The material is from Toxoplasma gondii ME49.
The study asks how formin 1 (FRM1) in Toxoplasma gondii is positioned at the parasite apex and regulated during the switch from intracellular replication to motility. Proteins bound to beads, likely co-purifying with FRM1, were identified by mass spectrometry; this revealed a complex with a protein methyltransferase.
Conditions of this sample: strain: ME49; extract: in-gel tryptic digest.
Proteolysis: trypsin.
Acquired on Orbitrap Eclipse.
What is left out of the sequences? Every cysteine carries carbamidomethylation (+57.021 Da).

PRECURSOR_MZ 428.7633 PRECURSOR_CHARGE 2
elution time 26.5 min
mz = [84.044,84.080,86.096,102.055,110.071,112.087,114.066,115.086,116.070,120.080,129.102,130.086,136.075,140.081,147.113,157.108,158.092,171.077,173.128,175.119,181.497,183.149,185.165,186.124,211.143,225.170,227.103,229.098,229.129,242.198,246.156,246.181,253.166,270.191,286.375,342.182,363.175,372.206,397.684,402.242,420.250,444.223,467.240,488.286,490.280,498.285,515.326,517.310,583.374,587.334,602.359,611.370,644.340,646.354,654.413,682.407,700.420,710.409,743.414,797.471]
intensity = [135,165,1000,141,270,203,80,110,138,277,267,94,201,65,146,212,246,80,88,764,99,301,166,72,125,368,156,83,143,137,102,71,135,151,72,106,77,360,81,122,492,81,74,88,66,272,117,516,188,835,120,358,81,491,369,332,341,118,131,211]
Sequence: RLPMLAR (99%)
Modifications: none
Calculated monoisotopic mass: 855.5113 Da
Mass error: +0.9 ppm
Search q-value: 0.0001
From protein: ATP synthase F1, delta subunit protein (TGME49_284540, A0A125YKG0)
Residues: 156-162
Precursor neutral mass: 855.512 Da
Stretches of unproven order: none
Peak labels: 86.10: Imm-L/I, 112.09: Imm-R-NH3, 157.11: y1-H2O, 158.09: y1-NH3, 175.12: y1, 183.15: int(LP-CO), 211.14: int(LP), 229.10: int(PM), 229.13: y2-NH3, 242.20: a2, 246.16: y2, 253.17: b2-NH3, 270.19: b2, 342.18: int(LPM), 420.25: precursor-NH3++, 490.28: y4, 498.29: b4, 583.37: a5, 587.33: y5, 611.37: b5, 654.41: a6, 682.41: b6, 700.42: y6